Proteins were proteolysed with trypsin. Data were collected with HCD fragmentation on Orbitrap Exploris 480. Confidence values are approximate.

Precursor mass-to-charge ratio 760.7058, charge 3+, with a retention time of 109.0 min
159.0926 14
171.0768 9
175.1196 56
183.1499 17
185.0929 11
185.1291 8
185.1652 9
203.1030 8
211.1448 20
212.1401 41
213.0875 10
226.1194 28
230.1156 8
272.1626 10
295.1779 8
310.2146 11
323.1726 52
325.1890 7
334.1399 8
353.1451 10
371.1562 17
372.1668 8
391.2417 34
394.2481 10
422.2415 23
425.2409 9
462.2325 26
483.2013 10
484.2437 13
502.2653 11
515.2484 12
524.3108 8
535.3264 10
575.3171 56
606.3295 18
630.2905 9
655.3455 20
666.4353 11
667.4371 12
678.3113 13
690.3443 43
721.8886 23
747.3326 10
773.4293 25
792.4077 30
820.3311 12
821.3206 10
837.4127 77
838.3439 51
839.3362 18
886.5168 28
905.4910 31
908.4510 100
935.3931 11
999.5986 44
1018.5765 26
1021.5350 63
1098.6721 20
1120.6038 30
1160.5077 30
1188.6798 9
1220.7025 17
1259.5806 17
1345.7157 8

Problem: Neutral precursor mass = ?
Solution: Multiplying (m/z − 1.00728) by 3 gives a neutral mass of 2279.096 Da.

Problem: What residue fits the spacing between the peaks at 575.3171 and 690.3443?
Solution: The separation is 115.0272, consistent with aspartate (D) at residue mass 115.0269.

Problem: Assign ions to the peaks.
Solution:
- 175.12: y1+
- 185.13: internal LA
- 226.12: internal PQ
- 230.12: internal TQ
- 323.17: internal PPQ
- 325.19: internal PQV
- 334.14: internal AFD
- 422.24: internal PPQV
- 462.23: y4+
- 483.20: internal C(+57.02)PPQ
- 502.27: y9-H2O++
- 515.25: b5+
- 535.33: internal PPQVL
- 575.32: y5+
- 678.31: b6+
- 690.34: y6+
- 721.89: y13++
- 820.33: b7-H2O+
- 821.32: b7-NH3+
- 837.41: y7+
- 838.34: b7+
- 908.45: y8+
- 935.39: b8+
- 1021.54: y9+
- 1120.60: y10+
- 1160.51: b10+
- 1259.58: b11+
- 1345.72: y12+

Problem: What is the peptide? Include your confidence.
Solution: IGDTQYC(+57.02)PPQVLAFDLATDR (99%)
Probable second peptide in the scan: ETTGLLLWSQPFK, charge 2, m/z 760.41; its peaks: y5+ 606.33, y6+ 792.41, y7+ 905.49, y8+ 1018.58, y10+ 1188.68